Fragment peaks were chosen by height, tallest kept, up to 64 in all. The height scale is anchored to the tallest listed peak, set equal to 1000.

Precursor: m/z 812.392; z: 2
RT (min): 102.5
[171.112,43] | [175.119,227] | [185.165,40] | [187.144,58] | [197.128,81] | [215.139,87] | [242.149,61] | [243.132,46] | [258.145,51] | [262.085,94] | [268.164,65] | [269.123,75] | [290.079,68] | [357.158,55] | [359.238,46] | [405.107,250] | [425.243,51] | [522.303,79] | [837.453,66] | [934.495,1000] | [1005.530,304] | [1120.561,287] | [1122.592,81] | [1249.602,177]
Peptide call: LTC(+57.02)EDAPSVEYLAR (confidence 99%)
Molecular formula: C69H110N18O25S | Matched intensity: 85% | Backbone bonds with an ion: 9 of 13 | Neutral mass: 1622.769 Da
Identified fragments:
y8 934.495
y9 1005.530
y10 1120.561
int C(+57.02)ED 405.107
y1 175.119
y11 1249.602
int TC(+57.02) 262.085
b2 215.139
b2-18 197.128
y4 522.303
int C(+57.02)E 290.079
y7 837.453
a2 187.144
b3-18 357.158
y3 359.238

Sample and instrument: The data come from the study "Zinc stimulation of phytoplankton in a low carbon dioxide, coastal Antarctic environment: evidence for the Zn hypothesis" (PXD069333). Digest: trypsin. Acquired on Orbitrap Fusion.